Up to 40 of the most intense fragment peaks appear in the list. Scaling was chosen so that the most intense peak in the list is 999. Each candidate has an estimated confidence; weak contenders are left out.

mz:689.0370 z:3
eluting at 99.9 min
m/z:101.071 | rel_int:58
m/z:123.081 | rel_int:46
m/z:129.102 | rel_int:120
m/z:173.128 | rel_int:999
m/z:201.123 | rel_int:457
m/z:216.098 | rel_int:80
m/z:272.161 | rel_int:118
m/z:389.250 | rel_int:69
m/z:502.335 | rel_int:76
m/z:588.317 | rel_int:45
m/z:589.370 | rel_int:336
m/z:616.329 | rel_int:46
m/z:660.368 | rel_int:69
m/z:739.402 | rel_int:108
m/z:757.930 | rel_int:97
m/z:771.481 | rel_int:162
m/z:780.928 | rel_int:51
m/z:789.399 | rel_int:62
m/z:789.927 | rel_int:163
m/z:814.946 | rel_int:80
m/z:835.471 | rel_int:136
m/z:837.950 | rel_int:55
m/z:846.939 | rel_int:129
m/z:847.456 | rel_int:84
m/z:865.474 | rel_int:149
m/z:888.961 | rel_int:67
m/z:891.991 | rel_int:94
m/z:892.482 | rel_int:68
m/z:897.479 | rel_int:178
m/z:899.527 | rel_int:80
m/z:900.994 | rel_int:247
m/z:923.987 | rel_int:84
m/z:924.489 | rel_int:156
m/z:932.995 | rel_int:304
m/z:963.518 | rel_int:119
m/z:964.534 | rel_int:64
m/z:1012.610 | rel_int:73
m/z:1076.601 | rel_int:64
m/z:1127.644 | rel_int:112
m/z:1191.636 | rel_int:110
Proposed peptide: SIATNTGTKDLQM(ox)VSLTLR, near certain
PTMs: oxidation on M13; Theoretical neutral mass: 2064.0885 Da; Precursor error: +0.3 ppm; Explained intensity: 86%; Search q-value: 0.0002; Neutral mass: 2064.089 Da
Matched peaks: y3 at 389.250; y4 at 502.335; y5 at 589.370; y7 at 835.471; y8 at 963.518; y9 at 1076.601; y10 at 1191.636; y11 2+ at 660.368; y13 2+ at 739.402; y14 2+ at 789.927; y15 2+ at 846.939; y16 2+ at 897.479; y17 2+ at 932.995; b2 at 201.123; b3 at 272.161; y8-CH4SO at 899.527; y9-CH4SO at 1012.610; y10-CH4SO at 1127.644; y14-CH4SO 2+ at 757.930; y14-H2O 2+ at 780.928; y15-CH4SO 2+ at 814.946; y15-H2O 2+ at 837.950; y16-CH4SO 2+ at 865.474; y16-NH3 2+ at 888.961; y17-CH4SO 2+ at 900.994; y17-H2O 2+ at 923.987; y17-NH3 2+ at 924.489; a2 at 173.128; internal TN at 216.098; imm Q at 101.071

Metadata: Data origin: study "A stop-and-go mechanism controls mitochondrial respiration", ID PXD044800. Species sampled: Saccharomyces cerevisiae. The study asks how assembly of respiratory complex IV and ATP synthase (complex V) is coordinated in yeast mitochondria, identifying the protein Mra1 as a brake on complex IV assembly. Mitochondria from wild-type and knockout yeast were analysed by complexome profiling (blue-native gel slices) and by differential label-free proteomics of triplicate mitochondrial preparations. Proteolysis was carried out with trypsin. Note that the instrument was Orbitrap Exploris 480.